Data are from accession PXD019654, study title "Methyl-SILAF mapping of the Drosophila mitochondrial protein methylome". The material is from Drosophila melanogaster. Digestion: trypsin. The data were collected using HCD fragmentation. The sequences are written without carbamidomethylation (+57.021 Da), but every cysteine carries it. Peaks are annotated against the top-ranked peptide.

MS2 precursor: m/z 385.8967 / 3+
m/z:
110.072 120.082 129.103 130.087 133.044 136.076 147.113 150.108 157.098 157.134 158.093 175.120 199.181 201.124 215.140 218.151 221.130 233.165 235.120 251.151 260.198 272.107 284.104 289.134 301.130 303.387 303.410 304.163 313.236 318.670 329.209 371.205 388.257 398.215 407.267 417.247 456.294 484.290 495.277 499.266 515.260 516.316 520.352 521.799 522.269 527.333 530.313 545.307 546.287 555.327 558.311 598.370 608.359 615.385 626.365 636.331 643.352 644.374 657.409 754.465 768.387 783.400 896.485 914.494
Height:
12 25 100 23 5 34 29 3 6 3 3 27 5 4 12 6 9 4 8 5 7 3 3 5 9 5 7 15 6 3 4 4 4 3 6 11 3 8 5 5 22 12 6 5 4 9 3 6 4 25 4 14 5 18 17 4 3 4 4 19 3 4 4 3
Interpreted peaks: 147.113 y1 +K, 260.198 y2 +I, 407.267 y3 +F, 520.352 y4 +L, 657.409 y5 +H, 329.209 y5²⁺, 754.465 y6 +P, 914.494 y7 +C, 521.799 y8²⁺ +K, 636.331 b5, 318.670 b5²⁺, 896.485 b7 +LF, 129.103 y1-H2O, 130.087 y1-NH3, 495.277 PHLF internal, 608.359 PHLFI internal, 110.072 immonium H, 120.082 immonium F, 133.044 immonium C(cam)
Best hit: IKCPHLFIK (0.99)
Matched intensity: 42%
Bond coverage: 8 of 8
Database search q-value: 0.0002
Observed mass: 1154.668 Da
Order not shown by the fragments: none